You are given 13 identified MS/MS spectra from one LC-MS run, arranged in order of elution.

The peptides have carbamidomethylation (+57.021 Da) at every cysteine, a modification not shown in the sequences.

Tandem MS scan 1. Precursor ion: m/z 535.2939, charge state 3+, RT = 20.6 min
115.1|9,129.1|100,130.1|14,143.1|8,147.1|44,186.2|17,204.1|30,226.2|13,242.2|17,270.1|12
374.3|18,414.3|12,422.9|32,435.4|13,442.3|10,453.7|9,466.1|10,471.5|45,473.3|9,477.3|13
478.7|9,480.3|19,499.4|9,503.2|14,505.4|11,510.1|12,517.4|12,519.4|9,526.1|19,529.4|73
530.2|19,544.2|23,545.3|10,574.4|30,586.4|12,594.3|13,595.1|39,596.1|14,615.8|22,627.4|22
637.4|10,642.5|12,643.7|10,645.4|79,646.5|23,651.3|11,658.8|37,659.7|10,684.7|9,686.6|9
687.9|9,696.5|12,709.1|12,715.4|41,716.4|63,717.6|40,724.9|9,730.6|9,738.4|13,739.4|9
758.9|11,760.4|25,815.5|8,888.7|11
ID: SSLKTGADKAAAEAVGK, 0.99
Mods: none; Elemental formula: C67H118N20O25; Calculated monoisotopic mass: 1602.8577 Da; Mass error: +1.4 ppm; Backbone bonds with an ion: 11 of 16
Assignments:
mz,ion
129.1,y1-H2O
147.1,y1 or a2
186.2,y2-H2O
204.1,y2
374.3,y4
422.9,y9++
480.3,y10++ or b10++
503.2,y5
517.4,b5
529.4,parent-H2O+++
574.4,y6 or b6
595.1,y13++
615.8,b13++
627.4,b7-H2O or y7-H2O
645.4,y7 or b7
651.3,b14++
658.8,y14++
715.4,y15++
716.4,y8
758.9,y16++
760.4,b8

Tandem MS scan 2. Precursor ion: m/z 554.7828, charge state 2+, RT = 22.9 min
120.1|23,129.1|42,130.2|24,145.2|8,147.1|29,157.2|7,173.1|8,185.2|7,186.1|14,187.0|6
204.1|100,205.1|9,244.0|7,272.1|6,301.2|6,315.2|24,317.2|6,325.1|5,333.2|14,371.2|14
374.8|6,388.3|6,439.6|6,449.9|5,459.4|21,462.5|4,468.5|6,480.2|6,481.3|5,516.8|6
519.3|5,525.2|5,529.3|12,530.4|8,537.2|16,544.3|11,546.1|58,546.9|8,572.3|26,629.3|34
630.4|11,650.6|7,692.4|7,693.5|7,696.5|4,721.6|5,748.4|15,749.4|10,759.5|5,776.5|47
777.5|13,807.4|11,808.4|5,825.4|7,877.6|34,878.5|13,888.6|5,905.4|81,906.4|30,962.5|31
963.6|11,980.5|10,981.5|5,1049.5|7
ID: RCAALGFEGK, 0.99
Mods: only the fixed ones; Elemental formula: C47H77N15O14S; Calculated monoisotopic mass: 1107.5495 Da; Mass error: +1.4 ppm; Backbone bonds with an ion: 8 of 9
Assignments:
mz,ion
120.1,imm. F
129.1,a1
147.1,y1
186.1,y2-H2O
204.1,y2
315.2,y3-H2O or b6++
317.2,b2
333.2,y3
371.2,b3-NH3
388.3,b3
459.4,b4
480.2,y4
519.3,y5-H2O
537.2,y5
546.1,parent-H2O++
572.3,b5
629.3,b6
630.4,b6 13C
748.4,a7
759.5,b7-NH3
776.5,b7
777.5,b7 13C
905.4,b8
906.4,b8 13C
962.5,b9
963.6,b9 13C

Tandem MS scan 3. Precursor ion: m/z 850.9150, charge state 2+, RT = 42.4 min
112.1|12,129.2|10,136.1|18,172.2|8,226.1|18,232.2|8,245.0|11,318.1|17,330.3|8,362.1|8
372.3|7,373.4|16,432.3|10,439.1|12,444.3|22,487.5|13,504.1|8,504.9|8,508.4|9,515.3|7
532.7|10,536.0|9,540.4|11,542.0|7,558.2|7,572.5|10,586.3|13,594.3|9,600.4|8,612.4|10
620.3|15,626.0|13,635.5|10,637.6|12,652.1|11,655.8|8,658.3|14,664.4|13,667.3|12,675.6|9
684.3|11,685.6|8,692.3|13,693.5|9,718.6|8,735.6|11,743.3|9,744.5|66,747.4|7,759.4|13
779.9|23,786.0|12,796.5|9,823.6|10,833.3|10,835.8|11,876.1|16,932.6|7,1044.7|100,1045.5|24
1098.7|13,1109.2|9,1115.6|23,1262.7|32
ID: AAAPGAFAPTSGAEETPR, 0.90
Mods: none; Elemental formula: C73H113N21O26; Calculated monoisotopic mass: 1699.8166 Da; Mass error: -0.7 ppm; Backbone bonds with an ion: 8 of 17
Assignments:
mz,ion
373.4,y3
439.1,b6
586.3,b7
667.3,y13++
684.3,y6-H2O
685.6,y6-NH3
744.5,y15++
759.4,y7
779.9,y16++
1044.7,y10
1045.5,y10 13C
1115.6,y11
1262.7,y12

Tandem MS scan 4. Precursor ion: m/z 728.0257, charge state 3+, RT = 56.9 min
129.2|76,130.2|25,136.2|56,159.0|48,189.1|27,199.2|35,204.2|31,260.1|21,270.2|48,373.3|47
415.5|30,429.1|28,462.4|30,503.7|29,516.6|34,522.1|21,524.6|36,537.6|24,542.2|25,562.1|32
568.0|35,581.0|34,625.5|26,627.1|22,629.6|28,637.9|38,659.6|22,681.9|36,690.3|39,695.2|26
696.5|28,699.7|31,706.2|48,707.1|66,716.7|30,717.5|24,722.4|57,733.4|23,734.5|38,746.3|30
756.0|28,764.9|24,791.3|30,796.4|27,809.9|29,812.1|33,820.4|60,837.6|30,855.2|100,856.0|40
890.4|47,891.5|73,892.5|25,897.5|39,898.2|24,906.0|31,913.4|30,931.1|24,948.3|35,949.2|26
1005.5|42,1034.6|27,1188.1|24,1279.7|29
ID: DTAWKDFANKNASCAELLK, 0.99
Mods: only the fixed ones; Elemental formula: C95H148N26O31S; Calculated monoisotopic mass: 2181.0525 Da; Mass error: +1.3 ppm; Backbone bonds with an ion: 9 of 18
Assignments:
mz,ion
129.2,y1-H2O
159.0,imm. W
189.1,a2
260.1,y2 or a3
373.3,y3
503.7,y9++
537.6,b14+++
681.9,b12++
722.4,parent-H2O+++
733.4,y6
791.3,y14++
796.4,b14-H2O++
820.4,y7
855.2,y15++
891.5,y8
892.5,y8 13C
948.3,y16++
1005.5,y9

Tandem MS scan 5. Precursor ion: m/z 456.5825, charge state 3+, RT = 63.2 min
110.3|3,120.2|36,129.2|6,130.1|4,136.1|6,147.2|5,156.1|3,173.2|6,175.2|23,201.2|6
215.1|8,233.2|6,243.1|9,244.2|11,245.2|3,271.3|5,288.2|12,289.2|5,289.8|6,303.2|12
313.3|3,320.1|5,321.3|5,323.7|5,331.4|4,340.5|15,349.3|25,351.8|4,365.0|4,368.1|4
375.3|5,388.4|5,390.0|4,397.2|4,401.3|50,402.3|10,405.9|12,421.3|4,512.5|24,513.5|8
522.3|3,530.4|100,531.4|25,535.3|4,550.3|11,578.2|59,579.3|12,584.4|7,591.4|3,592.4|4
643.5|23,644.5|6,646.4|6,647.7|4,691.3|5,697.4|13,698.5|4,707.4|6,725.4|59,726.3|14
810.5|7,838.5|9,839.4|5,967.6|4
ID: YREEFLELIR, 0.99
Mods: none; Elemental formula: C63H98N16O18; Calculated monoisotopic mass: 1366.7245 Da; Mass error: +0.9 ppm; Backbone bonds with an ion: 6 of 9
Assignments:
mz,ion
120.2,imm. F
175.2,y1
201.2,y3++
288.2,y2
303.2,b2-NH3
401.3,y3
402.3,y3 13C
421.3,a3
530.4,y4
531.4,y4 13C
550.3,a4
578.2,b4
579.3,b4 13C
643.5,y5
644.5,y5 13C
697.4,a5
707.4,b5-H2O
725.4,b5
726.3,b5 13C
838.5,b6
839.4,b6 13C

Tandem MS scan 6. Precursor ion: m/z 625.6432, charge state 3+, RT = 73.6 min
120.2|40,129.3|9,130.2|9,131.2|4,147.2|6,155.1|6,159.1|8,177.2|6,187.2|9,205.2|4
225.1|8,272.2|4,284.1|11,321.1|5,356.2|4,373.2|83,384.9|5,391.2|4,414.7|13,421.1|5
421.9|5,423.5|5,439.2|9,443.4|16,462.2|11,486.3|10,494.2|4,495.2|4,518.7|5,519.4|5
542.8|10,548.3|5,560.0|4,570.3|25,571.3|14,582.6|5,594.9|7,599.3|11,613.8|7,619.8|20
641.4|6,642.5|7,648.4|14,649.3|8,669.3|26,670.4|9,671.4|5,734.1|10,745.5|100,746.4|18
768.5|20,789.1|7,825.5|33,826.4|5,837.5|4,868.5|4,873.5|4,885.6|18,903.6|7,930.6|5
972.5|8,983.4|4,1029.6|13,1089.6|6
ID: DVSHMVVGFGTPGEAMLK, 0.99
Mods: none; Elemental formula: C82H131N21O25S2; Calculated monoisotopic mass: 1873.9066 Da; Mass error: +0.6 ppm; Backbone bonds with an ion: 12 of 17
Assignments:
mz,ion
120.2,imm. F
129.3,y1-H2O
130.2,y1-NH3
147.2,y1
187.2,a2
284.1,b3-H2O
373.2,y3-H2O or y7++
384.9,b7++
391.2,y3
439.2,b4
443.4,y9-H2O++
462.2,y4
570.3,b5
619.8,parent-H2O+++
648.4,y6
669.3,b6
670.4,b6 13C
734.1,b15-H2O++
745.5,y7
746.4,y7 13C
768.5,b7
825.5,b8
826.4,b8 13C
903.6,y9
972.5,b9
1029.6,b10
1089.6,y11-H2O

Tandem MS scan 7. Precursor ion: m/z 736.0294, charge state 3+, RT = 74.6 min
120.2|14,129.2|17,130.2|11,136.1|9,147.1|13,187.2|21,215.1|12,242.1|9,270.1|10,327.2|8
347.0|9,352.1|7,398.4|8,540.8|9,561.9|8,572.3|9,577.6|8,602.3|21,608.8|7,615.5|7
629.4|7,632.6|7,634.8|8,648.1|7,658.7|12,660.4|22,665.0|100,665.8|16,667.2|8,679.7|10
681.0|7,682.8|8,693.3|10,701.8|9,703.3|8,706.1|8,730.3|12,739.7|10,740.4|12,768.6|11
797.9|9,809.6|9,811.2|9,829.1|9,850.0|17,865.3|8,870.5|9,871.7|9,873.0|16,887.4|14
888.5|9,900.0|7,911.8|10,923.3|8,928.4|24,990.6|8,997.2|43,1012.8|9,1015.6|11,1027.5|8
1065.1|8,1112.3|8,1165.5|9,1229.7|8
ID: TLHDAFYETLKDVYYAEK, 0.99
Mods: none; Elemental formula: C103H148N22O32; Calculated monoisotopic mass: 2205.0630 Da; Mass error: +1.5 ppm; Backbone bonds with an ion: 8 of 17
Assignments:
mz,ion
120.2,imm. F
136.1,imm. Y
147.1,y1
187.2,a2
215.1,b2
347.0,y3
352.1,b3
615.5,y10++
660.4,b11++
665.0,y16+++
667.2,b6-H2O
679.7,y11++
730.3,parent-H2O+++
870.5,y14++ or y7-NH3
887.4,y7
888.5,y7 13C
928.4,y15++
1015.6,y8
1229.7,y10

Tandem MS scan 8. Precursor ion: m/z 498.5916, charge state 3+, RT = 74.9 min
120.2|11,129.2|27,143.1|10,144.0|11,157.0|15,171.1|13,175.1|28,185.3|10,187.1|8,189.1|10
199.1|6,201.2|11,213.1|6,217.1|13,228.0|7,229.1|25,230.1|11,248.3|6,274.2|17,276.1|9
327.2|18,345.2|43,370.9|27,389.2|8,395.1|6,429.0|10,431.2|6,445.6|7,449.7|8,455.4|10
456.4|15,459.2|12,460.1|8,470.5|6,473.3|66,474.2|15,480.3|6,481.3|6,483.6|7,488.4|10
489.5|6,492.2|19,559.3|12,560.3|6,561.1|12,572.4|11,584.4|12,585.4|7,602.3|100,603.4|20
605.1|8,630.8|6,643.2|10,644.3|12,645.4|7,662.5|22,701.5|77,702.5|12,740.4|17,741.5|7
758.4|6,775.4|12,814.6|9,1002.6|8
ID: DTQFSTIVEQAVR, 0.99
Mods: none; Elemental formula: C64H104N18O23; Calculated monoisotopic mass: 1492.7522 Da; Mass error: +0.5 ppm; Backbone bonds with an ion: 8 of 12
Assignments:
mz,ion
120.2,imm. F
175.1,y1
189.1,a2
199.1,b2-H2O
217.1,b2
274.2,y2
327.2,b3-H2O or y3-H2O
345.2,b3 or y3
455.4,y4-H2O
473.3,y4
492.2,b4
602.3,y5
603.4,y5 13C
701.5,y6
702.5,y6 13C
775.4,b7-H2O
814.6,y7
1002.6,y9

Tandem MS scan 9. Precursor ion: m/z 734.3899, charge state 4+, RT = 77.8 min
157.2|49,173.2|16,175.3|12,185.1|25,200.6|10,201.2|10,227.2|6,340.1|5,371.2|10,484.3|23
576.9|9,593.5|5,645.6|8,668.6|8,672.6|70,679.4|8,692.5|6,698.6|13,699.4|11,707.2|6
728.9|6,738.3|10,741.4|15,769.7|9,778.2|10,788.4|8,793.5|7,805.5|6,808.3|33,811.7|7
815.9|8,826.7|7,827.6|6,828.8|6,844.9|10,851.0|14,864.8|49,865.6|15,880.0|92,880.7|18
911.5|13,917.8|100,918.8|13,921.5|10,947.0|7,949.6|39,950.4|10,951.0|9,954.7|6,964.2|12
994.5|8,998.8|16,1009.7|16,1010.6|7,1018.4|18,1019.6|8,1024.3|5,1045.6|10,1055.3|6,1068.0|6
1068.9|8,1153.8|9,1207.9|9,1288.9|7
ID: ALLSEAESVHGLPATDPVRFGVEGIVDR, 0.99
Mods: none; Elemental formula: C129H208N36O42; Calculated monoisotopic mass: 2933.5247 Da; Mass error: +2.0 ppm; Backbone bonds with an ion: 12 of 27
Assignments:
mz,ion
157.2,a2 or y1-H2O
175.3,y1
185.1,b2
371.2,y3-H2O
484.3,y4-H2O
576.9,y16+++
672.6,y12++
741.4,y21+++
815.9,y15++
844.9,b17++
851.0,y24+++
864.8,y16++
880.0,y25+++
917.8,y26+++
921.5,y17++
949.6,y18++
1018.4,y19++

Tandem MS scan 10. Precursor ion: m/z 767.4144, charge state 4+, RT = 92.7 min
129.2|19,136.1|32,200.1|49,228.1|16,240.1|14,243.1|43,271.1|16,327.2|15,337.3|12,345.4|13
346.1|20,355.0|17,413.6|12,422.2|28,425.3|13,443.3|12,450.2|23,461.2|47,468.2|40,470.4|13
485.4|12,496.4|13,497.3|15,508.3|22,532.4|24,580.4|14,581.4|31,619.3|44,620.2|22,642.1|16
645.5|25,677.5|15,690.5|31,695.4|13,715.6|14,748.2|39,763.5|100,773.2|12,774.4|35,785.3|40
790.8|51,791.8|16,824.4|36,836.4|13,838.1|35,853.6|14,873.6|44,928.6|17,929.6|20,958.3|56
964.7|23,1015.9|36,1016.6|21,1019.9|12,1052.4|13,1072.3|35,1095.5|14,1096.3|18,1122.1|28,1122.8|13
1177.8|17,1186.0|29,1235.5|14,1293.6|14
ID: QVGSLIVQVLDGIAEKGDGGDAAVEAAVKEK, 0.99
Mods: none; Elemental formula: C132H224N36O47; Calculated monoisotopic mass: 3065.6245 Da; Mass error: +1.3 ppm; Backbone bonds with an ion: 15 of 30
Assignments:
mz,ion
129.2,y1-H2O
200.1,a2
228.1,b2
485.4,b5
508.3,y10++
580.4,b6-H2O
581.4,b6-NH3
645.5,y6
677.5,y21+++
748.2,y23+++
773.2,y16++
774.4,y7
790.8,y24+++
873.6,y8
928.6,y28+++
929.6,y19++
958.3,y20++
1015.9,y21++ or y10
1072.3,y22++
1122.1,y23++
1186.0,y24++
1235.5,y25++

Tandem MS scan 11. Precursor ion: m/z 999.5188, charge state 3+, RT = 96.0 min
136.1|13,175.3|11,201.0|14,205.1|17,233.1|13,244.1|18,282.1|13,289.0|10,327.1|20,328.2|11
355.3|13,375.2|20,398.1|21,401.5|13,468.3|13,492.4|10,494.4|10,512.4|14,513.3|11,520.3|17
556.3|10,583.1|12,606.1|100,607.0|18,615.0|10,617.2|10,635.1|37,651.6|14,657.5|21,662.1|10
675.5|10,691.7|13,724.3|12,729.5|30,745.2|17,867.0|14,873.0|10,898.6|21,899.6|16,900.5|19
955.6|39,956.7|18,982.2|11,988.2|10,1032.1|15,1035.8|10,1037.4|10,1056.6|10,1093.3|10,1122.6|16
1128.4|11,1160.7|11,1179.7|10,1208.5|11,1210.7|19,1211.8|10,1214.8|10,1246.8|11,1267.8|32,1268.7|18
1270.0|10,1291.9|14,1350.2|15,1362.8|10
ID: TMAAYADPNVSGPVIELGPGTGPVTEALIR, 0.90
Mods: none; Elemental formula: C132H214N34O43S; Calculated monoisotopic mass: 2995.5325 Da; Mass error: +0.7 ppm; Backbone bonds with an ion: 10 of 29
Assignments:
mz,ion
136.1,imm. Y
175.3,y1
205.1,a2
233.1,b2
375.2,b4
401.5,y3 or y7++
520.3,b5-H2O
606.1,y12++
724.3,b7
898.6,y8
899.6,y8 13C
955.6,y9
956.7,y9 13C
982.2,y20++
1056.6,y10
1210.7,y12
1211.8,y12 13C
1267.8,y13
1268.7,y13 13C
1362.8,y14-H2O

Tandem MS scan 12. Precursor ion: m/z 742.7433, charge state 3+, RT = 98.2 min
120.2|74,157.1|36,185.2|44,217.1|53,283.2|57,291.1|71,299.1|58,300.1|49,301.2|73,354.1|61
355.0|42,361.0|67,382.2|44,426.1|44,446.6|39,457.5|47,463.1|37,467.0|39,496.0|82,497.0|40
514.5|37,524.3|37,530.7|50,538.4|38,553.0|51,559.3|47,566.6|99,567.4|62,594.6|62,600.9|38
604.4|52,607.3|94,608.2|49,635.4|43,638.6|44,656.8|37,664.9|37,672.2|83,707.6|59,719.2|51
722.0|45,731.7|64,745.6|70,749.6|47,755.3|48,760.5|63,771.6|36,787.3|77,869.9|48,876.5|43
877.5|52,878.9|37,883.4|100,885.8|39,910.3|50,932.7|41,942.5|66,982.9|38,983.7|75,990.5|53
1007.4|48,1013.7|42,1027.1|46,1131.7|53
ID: GPALAALLPQGAALVEFGSGSTAK, 0.90
Mods: none; Elemental formula: C100H164N26O31; Calculated monoisotopic mass: 2225.2056 Da; Mass error: +1.1 ppm; Backbone bonds with an ion: 5 of 23
Assignments:
mz,ion
120.2,imm. F
566.6,b13++
607.3,y7
608.2,y7 13C
707.6,b8
760.5,y16++
883.4,y9
932.7,b10
1131.7,b13

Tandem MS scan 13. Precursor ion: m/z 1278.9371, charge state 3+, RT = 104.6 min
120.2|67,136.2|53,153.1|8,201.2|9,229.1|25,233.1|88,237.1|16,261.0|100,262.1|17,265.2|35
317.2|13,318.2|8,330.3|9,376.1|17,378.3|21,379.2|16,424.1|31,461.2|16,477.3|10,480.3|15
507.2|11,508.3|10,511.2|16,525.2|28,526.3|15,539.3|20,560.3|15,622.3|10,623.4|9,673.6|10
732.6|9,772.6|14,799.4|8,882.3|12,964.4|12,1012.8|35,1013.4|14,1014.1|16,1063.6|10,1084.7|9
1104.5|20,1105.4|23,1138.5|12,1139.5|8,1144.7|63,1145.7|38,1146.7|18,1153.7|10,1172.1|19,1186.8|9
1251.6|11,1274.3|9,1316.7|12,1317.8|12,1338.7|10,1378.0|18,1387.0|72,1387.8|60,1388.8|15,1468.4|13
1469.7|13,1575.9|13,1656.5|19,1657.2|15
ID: FLYTPMFYPGNYGFIPHTLSGDGDPCDVLVANTR, 0.90
Mods: only the fixed ones; Elemental formula: C176H252N42O51S2; Calculated monoisotopic mass: 3833.7858 Da; Mass error: +1.0 ppm; Backbone bonds with an ion: 14 of 33
Assignments:
mz,ion
120.2,imm. F
136.2,imm. Y
233.1,a2
261.0,b2
424.1,b3
461.2,y4
507.2,b4-H2O
525.2,b4
560.3,y5
622.3,b5
772.6,y7
882.3,b7-H2O
964.4,y18++
1012.8,y19++
1063.6,b8
1104.5,y30+++
1144.7,y10
1145.7,y10 13C
1316.7,y12
1317.8,y12 13C
1387.0,y26++
1468.4,y27++
1575.9,y15

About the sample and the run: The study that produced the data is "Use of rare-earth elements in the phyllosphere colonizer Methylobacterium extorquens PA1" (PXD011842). Species sampled: Methylorubrum extorquens PA1. Sample conditions: strain: PA1; material: bacterial cells. Proteolytic enzyme: trypsin. Precursors were fragmented using HCD; instrument: Orbitrap Fusion. Expect fragment mass errors of up to 0.5 m/z.